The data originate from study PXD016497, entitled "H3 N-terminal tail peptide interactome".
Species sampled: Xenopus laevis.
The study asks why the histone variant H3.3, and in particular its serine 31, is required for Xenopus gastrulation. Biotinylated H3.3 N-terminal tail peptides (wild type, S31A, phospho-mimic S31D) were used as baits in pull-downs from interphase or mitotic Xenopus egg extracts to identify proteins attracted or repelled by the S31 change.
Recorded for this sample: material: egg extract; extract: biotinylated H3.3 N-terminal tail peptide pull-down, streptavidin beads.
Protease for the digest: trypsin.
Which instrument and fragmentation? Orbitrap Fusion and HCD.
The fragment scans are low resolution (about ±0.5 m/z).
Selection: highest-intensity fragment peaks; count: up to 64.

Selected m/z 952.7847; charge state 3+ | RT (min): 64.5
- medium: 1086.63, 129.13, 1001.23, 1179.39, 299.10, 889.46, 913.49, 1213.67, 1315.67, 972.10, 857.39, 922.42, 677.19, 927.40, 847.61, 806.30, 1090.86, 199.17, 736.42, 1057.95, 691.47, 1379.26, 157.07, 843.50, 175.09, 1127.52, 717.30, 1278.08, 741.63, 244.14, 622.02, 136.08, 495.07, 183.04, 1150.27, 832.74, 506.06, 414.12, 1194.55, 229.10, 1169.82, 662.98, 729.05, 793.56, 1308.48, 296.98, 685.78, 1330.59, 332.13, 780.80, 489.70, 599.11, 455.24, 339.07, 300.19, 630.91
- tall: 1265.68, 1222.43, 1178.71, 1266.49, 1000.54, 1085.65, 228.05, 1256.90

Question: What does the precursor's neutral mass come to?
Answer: 2855.332 Da, which is the difference m/z − 1.00728 multiplied by 3.

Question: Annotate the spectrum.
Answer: 175.09 = y1, 677.19 = y5, 339.07 = y5 2+, 685.78 = y11 2+, 736.42 = y12 2+, 972.10 = y17 2+, 1000.54 = y18 2+, 1085.65 = y20 2+, 1150.27 = y21 2+, 1178.71 = y22 2+, 1222.43 = y23 2+, 1265.68 = y24 2+, 1379.26 = y27 2+, 157.07 = b2, 228.05 = b3, 414.12 = b5, 857.39 = b10, 1090.86 = b23 2+, 1278.08 = b26 2+, 913.49 = y16-H2O 2+, 129.13 = a2, 299.10 = a4, 922.42 = y16 2+ or y7-NH3

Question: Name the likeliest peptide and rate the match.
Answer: VGAVSSGEGLGVEGGETSETNFDAFRQR (prob. 99%)

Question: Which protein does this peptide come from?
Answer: MGC115540 protein (sugp2.L, Q4V7M9), residues 923 to 950.

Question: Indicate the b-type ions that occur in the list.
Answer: b2, b3, b5, b10, b23 and b26.